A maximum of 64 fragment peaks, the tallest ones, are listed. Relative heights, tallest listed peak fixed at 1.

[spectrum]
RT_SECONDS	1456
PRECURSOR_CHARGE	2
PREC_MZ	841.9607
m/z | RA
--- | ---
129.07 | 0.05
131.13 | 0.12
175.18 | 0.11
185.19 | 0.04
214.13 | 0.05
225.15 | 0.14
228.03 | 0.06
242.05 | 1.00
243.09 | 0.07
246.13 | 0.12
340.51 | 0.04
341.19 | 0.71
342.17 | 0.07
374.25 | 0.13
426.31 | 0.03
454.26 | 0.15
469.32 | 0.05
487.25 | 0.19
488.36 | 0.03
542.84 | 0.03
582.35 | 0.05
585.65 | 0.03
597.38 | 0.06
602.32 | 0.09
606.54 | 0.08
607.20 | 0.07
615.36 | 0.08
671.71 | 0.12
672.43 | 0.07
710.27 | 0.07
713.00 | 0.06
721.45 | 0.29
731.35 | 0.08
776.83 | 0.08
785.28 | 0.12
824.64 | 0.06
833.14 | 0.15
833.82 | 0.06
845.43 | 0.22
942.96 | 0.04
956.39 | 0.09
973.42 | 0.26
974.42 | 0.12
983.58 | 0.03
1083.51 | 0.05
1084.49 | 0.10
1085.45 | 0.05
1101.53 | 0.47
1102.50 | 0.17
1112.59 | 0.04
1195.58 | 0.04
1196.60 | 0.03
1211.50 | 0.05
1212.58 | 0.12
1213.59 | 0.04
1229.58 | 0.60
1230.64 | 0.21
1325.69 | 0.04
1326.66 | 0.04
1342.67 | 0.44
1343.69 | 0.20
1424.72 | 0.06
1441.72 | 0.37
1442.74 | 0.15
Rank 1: IQVLQQQNEDLKAR, probability 0.99
Modifications: none; Elemental formula: C71H123N23O24; Calculated monoisotopic mass: 1681.9111 Da; Bond coverage: 13 of 13; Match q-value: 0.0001; Protein: Microtubule-associated tumor suppressor candidate 2 homolog (Mtus2, Q3UHD3); Position in protein: 1261-1274; Precursor neutral mass: 1681.907 Da
Annotation:
* 175.18 = y1
* 214.13 = a2
* 225.15 = b2-NH3
* 228.03 = y2-H2O
* 242.05 = b2
* 246.13 = y2
* 341.19 = b3
* 374.25 = y3
* 426.31 = a4
* 454.26 = b4
* 469.32 = y4-H2O
* 487.25 = y4 or y8²⁺
* 582.35 = b5
* 602.32 = y5
* 615.36 = y10²⁺
* 671.71 = y11²⁺
* 721.45 = y12²⁺
* 731.35 = y6
* 785.28 = y13²⁺
* 833.14 = prec-H2O²⁺
* 845.43 = y7
* 956.39 = y8-NH3
* 973.42 = y8
* 974.42 = y8 13C
* 1083.51 = y9-H2O
* 1084.49 = y9-NH3
* 1085.45 = y9-NH3 13C
* 1101.53 = y9
* 1102.50 = y9 13C
* 1196.60 = b10
* 1211.50 = y10-H2O
* 1212.58 = y10-NH3
* 1213.59 = y10-NH3 13C
* 1229.58 = y10
* 1230.64 = y10 13C
* 1325.69 = y11-NH3
* 1326.66 = y11-NH3 13C
* 1342.67 = y11
* 1343.69 = y11 13C
* 1424.72 = y12-NH3
* 1441.72 = y12
* 1442.74 = y12 13C

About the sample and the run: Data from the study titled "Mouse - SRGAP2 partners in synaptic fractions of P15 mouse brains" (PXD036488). This one is from Mus musculus. Conditions of this sample: strain: Swiss; material: brain synaptic membrane fraction; time: postnatal day 15; extract: co-immunoprecipitation, on-bead tryptic digest. The proteins had been digested by trypsin. How were the spectra acquired? On Orbitrap Fusion, using HCD. Expect fragment mass errors of up to 0.5 m/z.